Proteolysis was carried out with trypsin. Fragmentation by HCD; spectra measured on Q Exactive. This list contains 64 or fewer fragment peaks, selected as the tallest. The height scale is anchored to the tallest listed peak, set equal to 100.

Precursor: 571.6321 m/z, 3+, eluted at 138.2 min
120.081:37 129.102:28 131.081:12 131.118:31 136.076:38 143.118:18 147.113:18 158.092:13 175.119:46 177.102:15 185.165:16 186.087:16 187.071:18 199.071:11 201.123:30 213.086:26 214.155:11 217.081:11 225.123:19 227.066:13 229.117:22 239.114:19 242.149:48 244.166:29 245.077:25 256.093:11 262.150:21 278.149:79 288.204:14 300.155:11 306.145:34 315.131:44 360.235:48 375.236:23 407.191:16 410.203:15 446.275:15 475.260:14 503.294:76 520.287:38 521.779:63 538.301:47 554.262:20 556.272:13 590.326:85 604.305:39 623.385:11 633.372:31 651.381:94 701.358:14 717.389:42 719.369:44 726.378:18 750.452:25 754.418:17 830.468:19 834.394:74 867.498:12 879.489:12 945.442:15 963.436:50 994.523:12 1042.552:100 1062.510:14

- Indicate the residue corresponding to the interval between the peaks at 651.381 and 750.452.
  The separation is 99.071, consistent with valine (V) at residue mass 99.068.

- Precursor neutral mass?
  (m/z − 1.00728) × 3 = 1711.874 Da.

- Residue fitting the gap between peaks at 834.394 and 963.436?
  The two peaks differ by 129.042; this matches glutamate (E), residue mass 129.043.

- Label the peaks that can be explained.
  158.09 [y1-NH3+], 175.12 [y1+], 199.07 [ES-H2O internal], 201.12 [LS internal], 217.08 [ES internal], 227.07 [ED-H2O internal], 229.12 [VE internal], 239.11 [b2+], 242.15 [GAL internal], 245.08 [ED internal], 262.15 [y2+], 375.24 [y3+], 446.28 [y4+], 503.29 [y5+], 520.29 [b5-H2O+], 538.30 [b5+], 590.33 [y6+], 623.39 [a6+], 633.37 [b6-H2O+], 651.38 [b6+], 701.36 [y7-H2O+], 719.37 [y7+], 726.38 [b14++], 750.45 [b7+], 834.39 [y8+], 879.49 [b8+], 945.44 [y9-H2O+], 963.44 [y9+], 994.52 [b9+], 1062.51 [y10+]

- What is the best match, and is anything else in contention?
  HTLSVLVEDESGALSR, near certain, 99%

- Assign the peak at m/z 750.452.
  m/z 750.452: b7+, the first 7 residues (HTLSVLV), charge 1+.

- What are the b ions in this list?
  b2, b5, b6, b7, b8, b9 and b14.